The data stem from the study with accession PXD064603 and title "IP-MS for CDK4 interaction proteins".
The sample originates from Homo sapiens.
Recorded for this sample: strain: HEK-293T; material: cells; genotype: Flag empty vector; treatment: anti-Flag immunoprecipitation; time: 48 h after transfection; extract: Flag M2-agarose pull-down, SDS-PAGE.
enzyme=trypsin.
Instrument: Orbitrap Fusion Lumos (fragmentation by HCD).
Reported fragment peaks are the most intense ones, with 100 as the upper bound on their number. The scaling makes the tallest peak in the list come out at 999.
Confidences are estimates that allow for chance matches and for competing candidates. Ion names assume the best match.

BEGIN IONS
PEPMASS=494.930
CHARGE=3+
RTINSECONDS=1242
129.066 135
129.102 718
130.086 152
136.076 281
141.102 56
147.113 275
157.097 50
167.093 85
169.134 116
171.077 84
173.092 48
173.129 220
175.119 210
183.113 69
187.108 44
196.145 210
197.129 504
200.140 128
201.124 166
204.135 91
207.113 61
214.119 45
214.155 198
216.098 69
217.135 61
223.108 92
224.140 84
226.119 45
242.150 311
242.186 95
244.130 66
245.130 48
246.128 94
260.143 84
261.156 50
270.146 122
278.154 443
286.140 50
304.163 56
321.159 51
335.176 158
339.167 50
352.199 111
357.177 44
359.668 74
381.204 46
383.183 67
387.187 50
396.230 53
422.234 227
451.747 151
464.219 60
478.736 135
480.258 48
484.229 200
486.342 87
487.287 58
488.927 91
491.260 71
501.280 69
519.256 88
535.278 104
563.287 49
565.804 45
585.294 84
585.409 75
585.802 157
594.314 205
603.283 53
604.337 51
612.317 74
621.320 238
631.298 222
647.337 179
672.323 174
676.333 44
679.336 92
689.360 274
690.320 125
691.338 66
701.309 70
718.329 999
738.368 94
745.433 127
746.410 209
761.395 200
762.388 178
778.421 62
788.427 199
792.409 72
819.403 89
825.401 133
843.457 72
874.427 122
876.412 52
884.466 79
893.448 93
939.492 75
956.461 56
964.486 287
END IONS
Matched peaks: y1 +K at 147.113, y2 +M at 278.154, y4 +AD at 464.219, y5 +V at 563.287, y7 +AQ at 762.388, y8 +H[+57.0215] at 956.461, y8^2 at 478.736, y9^2 +L at 535.278, y10^2 +T at 585.802, y11^2 +A at 621.320, b2 +QI at 242.150, y1-H2O at 129.102, y1-NH3 at 130.086, y2-H2O at 260.143, y11-H2O^2 at 612.317, b2-H2O at 224.140, b6-H2O^2 at 352.199, b8-H2O^2 at 451.747, b9-H2O^2 at 501.280, b11-H2O^2 at 594.314, a2 at 214.155, parent-H2O^3 at 488.927, internal VAD at 286.140, internal ATLH[+57.0215] at 480.258
Hits:
* QIATLH[+57.0215]AQVADMK - likely
Precursor neutral mass: 1481.768 Da